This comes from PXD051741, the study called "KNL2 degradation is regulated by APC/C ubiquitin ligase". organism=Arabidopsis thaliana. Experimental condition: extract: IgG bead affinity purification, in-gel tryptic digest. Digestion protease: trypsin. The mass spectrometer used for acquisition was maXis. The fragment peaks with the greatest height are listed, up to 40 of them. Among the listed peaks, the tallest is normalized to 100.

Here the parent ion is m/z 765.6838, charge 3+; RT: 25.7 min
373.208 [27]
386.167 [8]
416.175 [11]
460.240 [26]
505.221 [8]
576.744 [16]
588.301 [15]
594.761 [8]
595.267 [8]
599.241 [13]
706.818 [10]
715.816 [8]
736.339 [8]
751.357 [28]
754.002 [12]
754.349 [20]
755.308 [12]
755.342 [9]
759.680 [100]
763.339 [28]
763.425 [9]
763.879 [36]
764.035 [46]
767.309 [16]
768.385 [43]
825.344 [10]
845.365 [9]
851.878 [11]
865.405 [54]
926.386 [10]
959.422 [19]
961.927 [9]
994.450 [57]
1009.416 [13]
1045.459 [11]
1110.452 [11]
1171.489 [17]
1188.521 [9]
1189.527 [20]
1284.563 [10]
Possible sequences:
  QSEDRPETTSGIENYQSPEK 0.90
Modified residues: none
Monoisotopic mass: 2294.0299 Da
Mass error: -0.1 ppm
Share of listed intensity explained: 54%
Bonds covered: 7 of 19
Measured neutral mass: 2294.030 Da
Residues whose order the peaks leave open: Q1-G11, P18-K20
Interpreted peaks:
373.21,y(3)
460.24,y(4)
588.30,y(5)
594.76,b(11)(2+)
595.27,b(11)(2+) 13C
599.24,b(5)-NH3
706.82,b(13)-H2O(2+)
715.82,b(13)(2+)
751.36,y(6)
759.68,precursor-H2O(3+)
825.34,b(7)-NH3
845.37,b(15)-H2O(2+)
865.41,y(7)
926.39,b(8)-NH3
961.93,b(17)(2+)
994.45,y(8)
1171.49,b(11)-NH3
1188.52,b(11)
1284.56,b(12)-NH3